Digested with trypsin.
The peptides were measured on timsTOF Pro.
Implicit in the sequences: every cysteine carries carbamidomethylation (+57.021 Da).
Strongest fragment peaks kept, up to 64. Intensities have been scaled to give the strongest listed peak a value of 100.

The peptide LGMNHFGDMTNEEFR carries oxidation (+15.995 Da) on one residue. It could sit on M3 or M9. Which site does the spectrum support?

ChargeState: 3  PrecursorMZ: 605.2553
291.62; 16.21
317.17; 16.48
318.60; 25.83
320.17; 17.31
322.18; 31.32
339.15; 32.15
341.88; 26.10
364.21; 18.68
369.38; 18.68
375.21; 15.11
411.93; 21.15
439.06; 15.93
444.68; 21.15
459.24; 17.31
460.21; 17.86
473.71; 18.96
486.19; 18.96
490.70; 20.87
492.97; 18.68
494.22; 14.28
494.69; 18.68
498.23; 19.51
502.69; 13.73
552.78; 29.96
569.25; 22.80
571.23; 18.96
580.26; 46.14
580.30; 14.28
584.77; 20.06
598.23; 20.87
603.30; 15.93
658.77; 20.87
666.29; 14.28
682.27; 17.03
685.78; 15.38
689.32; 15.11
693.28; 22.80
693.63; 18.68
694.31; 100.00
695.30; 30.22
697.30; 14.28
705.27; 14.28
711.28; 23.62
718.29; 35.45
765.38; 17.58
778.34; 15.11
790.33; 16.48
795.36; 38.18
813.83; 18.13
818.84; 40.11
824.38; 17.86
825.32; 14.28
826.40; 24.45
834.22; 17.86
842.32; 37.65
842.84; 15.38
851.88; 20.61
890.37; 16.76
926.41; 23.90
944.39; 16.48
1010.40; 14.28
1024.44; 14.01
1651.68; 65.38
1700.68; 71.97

The modification resides on M3; written in full, LGM(ox)NHFGDMTNEEFR. Localization to M3 is in line with b8²⁺ at 444.68, b5 at 569.25 and y7 at 926.41; localization to M9 is not.

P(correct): 98%
Labelled peaks: 694.31 -> y5, 1700.68 -> y14, 580.26 -> y4, 795.36 -> y6, 842.32 -> y14-NH3²⁺, 339.15 -> y5-NH3²⁺, 322.18 -> y2, 926.41 -> y7, 569.25 -> b5, 444.68 -> b8²⁺, 813.83 -> y13-NH3²⁺, 682.27 -> b12²⁺, 778.34 -> y6-NH3